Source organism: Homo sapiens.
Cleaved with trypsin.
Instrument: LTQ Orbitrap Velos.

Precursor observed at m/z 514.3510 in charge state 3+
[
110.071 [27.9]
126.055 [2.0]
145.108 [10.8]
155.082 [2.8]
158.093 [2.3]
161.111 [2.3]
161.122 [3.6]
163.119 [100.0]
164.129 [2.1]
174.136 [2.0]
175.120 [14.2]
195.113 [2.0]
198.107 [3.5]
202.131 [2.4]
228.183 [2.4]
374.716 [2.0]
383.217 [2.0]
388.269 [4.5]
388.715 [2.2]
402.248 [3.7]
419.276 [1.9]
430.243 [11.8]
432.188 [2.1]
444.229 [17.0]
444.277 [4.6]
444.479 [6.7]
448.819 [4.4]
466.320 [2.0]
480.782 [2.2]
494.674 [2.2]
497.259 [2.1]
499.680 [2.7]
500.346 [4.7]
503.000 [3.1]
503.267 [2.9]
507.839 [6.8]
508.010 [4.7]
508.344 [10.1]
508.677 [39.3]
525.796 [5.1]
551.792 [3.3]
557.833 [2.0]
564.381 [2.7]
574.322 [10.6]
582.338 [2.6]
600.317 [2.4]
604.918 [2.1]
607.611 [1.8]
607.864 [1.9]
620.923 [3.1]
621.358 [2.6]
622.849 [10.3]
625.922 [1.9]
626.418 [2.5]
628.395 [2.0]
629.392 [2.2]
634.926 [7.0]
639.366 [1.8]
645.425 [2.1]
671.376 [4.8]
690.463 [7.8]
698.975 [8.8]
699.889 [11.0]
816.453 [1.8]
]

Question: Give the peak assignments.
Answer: 645.425 = y4, 507.839 = y6 2+, 564.381 = y7 2+, 620.923 = y8 2+, 448.819 = b5 2+, 625.922 = b8 2+, 628.395 = y4-NH3, 508.677 = parent-NH3 3+, 145.108 = intact tag, 626.418 = b8 2+ isotope

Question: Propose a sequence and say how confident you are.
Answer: (itraq4)-RILPK(itraq4)PTRK(itraq4) (confident)

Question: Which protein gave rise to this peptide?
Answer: Small ribosomal subunit protein eS7 (RPS7, P62081), residues 99 to 107.

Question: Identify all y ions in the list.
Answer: y4, y6, y7 and y8.